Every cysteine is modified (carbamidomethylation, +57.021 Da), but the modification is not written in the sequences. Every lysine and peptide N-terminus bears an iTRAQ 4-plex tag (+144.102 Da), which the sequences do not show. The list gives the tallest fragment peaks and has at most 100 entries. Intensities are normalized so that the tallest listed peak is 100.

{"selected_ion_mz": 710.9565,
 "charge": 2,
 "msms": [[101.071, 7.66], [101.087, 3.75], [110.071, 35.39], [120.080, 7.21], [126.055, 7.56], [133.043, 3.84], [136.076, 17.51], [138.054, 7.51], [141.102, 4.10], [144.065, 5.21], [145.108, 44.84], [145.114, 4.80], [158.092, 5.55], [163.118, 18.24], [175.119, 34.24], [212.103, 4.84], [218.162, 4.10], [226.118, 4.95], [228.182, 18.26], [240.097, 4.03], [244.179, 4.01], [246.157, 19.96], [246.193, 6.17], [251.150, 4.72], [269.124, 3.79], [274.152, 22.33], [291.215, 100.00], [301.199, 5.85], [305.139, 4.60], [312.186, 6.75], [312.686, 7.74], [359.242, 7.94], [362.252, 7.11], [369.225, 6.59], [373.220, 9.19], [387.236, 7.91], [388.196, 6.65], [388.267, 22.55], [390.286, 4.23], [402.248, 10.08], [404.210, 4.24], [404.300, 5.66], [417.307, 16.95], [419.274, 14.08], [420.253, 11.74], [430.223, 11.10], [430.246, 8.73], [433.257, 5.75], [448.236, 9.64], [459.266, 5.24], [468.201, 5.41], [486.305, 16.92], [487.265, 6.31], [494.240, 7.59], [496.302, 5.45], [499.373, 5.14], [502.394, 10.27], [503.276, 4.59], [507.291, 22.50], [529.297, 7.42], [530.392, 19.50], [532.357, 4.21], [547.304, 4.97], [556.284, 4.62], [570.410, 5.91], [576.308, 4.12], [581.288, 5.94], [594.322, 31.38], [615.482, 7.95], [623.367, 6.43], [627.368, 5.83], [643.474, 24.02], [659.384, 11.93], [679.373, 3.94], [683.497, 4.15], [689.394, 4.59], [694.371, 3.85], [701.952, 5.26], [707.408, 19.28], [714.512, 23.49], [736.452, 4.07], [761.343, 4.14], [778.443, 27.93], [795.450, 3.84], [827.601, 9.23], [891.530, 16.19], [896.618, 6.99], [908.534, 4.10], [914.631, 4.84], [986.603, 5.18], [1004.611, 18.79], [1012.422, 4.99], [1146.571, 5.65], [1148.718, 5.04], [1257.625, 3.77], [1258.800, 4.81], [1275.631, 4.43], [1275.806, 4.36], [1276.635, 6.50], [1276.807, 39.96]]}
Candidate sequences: {"KLIALSSEK": "confident"}
Chemical formula: C56[13C]9H117N14[15N]3O17; Precursor error: -2.9 ppm; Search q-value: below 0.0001; Protein's organism: Mus musculus
Identified fragments: tag ion at 145.108, y1 at 291.215, y2-H2O at 402.248, b1 at 417.307, y2 at 420.253, a2 at 502.394, y3 at 507.291, b2 at 530.392, y4-H2O at 576.308, y4 at 594.322, a3 at 615.482, b3 at 643.474, y5-H2O at 689.394, p-H2O²⁺ at 701.952, y5 at 707.408, b4 at 714.512, y6 at 778.443, b5 at 827.601, y7 at 891.530, b6-H2O at 896.618, b6 at 914.631, y8-H2O at 986.603, y8 at 1004.611

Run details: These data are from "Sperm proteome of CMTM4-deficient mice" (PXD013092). The analysed material came from Mus musculus. The sample: material: sperm; itraq mix: Cmtm4 knockout and wild type. The proteins were cleaved with trypsin. Measurements were performed with Q Exactive as the instrument.